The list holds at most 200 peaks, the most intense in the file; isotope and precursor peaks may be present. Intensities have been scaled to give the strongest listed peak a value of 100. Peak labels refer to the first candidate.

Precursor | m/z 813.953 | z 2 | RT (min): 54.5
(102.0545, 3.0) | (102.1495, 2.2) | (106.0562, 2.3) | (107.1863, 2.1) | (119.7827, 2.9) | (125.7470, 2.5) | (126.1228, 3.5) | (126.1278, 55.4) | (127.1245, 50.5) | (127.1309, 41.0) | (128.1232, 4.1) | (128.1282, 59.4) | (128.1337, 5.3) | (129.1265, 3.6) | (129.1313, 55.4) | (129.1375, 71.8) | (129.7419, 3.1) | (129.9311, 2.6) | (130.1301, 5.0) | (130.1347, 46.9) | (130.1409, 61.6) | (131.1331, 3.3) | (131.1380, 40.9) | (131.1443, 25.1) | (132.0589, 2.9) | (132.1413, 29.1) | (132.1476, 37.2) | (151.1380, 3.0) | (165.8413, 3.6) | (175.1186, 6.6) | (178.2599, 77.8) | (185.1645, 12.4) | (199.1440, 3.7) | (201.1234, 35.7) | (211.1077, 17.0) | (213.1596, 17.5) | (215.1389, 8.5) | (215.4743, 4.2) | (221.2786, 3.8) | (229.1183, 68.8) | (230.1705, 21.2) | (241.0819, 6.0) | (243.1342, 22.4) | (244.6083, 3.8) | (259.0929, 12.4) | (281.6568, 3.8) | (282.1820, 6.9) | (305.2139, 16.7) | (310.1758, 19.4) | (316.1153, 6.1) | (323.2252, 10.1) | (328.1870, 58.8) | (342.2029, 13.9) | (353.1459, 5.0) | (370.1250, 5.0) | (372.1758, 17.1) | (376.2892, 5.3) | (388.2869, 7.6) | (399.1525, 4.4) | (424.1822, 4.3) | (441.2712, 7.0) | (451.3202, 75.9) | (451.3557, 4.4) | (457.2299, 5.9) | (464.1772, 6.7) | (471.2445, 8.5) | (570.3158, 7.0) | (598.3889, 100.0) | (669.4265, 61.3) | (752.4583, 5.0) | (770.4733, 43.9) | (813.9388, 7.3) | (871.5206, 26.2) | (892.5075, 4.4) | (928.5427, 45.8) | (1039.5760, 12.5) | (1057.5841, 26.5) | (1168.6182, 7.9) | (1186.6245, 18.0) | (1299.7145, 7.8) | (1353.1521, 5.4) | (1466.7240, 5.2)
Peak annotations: a1 102.0545, reporter 126.1228, reporter 126.1278, reporter 127.1245, reporter 127.1309, reporter 128.1232, reporter 128.1282, reporter 128.1337, reporter 129.1265, reporter 129.1313, reporter 129.1375, reporter 130.1301, reporter 130.1347, reporter 130.1409, reporter 131.1331, reporter 131.1380, reporter 131.1443, reporter 132.1413, reporter 132.1476, internal VL-28 185.1645, internal VV 199.1440, a2 201.1234, b2-18 211.1077, internal VL 213.1596, internal LE-28 215.1389, b2 229.1183, internal EE-18 241.0819, internal LE 243.1342, internal EE 259.0929, tag ion 305.2139, b3-18 310.1758, internal EEG 316.1153, b3 328.1870, internal VLE 342.2029, internal LEE 372.1758, b4 441.2712, y1 451.3202, internal VLEE 471.2445, b5 570.3158, y2 598.3889, y3 669.4265, y4-18 752.4583, y4 770.4733, y5 871.5206, y6 928.5427, y7-18 1039.5760, y7 1057.5841, y8-18 1168.6182, y8 1186.6245, y9 1299.7145
Peptide call: EVVLEEGTTAFK(tmtpro)
Confidence: secure
Calculated mass: 1625.8837 Da
Bonds covered: 10 of 11
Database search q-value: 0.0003
Protein match: Platelet glycoprotein 4 (Cd36, Q08857)
Measured neutral mass: 1625.891 Da
Residues the ladder does not order: E1-V2

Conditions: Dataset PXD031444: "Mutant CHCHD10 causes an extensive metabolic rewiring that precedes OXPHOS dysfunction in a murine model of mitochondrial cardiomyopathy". Species of origin: Mus musculus. Recorded for this sample: material: heart. Enzyme: trypsin. Fragmentation: HCD; instrument: Orbitrap Fusion Lumos.